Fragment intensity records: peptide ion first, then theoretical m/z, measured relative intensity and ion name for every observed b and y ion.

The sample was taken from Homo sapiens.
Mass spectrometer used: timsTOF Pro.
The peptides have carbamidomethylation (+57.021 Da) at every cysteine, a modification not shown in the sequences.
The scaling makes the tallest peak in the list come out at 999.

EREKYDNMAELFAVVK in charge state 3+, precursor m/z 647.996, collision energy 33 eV
(415.194;507) "b3"
(416.287;856) "y4"
(533.735;880) "b8 2+"
(563.355;983) "y5"
(569.253;500) "b9 2+"
(633.775;658) "b10 2+"
(676.439;563) "y6"
(690.317;999) "b11 2+"
(706.352;785) "b5"
(799.369;285) "b13 2+"
(805.482;484) "y7"
(821.379;611) "b6"
(876.519;309) "y8"
(898.438;690) "b15 2+"
(1007.559;500) "y9"
(1066.462;833) "b8"

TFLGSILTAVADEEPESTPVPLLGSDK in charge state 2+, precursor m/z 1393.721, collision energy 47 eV
(406.193;559) "y4"
(506.261;474) "b5"
(519.277;372) "y5"
(729.414;796) "y7"
(732.429;999) "b7"
(833.477;432) "b8"
(904.514;694) "b9"
(925.535;652) "y9"
(1003.582;406) "b10"
(1074.619;643) "b11"
(1318.689;262) "b13"
(1339.710;703) "y13"
(1447.731;559) "b14"
(1468.753;169) "y14"

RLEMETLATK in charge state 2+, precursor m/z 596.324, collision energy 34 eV
(248.160;449) "y2"
(319.198;999) "y3"
(399.235;999) "b3"
(530.276;989) "b4"
(659.318;836) "b5"
(662.372;968) "y6"
(760.366;581) "b6"
(873.450;581) "b7"
(922.455;601) "y8"
(944.487;918) "b8"
(1045.535;693) "b9"

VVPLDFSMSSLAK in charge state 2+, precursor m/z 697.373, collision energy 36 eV
(418.266;566) "y4"
(505.298;999) "y5"
(636.339;749) "y6"
(723.371;225) "y7"
(870.439;75) "y8"
(985.466;491) "y9"
(1098.550;366) "y10"
(1195.603;266) "y11"

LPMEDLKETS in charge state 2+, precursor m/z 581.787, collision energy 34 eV
(336.140;898) "y3"
(471.227;797) "b4"
(577.319;605) "y5"
(586.254;666) "b5"
(692.346;999) "y6"
(821.389;777) "y7"
(952.429;454) "y8"
(1049.482;757) "y9"

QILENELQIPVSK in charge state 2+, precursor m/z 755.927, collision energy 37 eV
(234.145;356) "y2"
(242.150;543) "b2"
(355.234;596) "b3"
(430.266;999) "y4"
(543.350;473) "y5"
(598.320;473) "b5"
(671.409;205) "y6"
(727.362;491) "b6"
(784.493;438) "y7"
(840.446;707) "b7"
(913.535;473) "y8"
(1027.578;345) "y9"
(1081.589;479) "b9"
(1156.621;485) "y10"
(1269.705;216) "y11"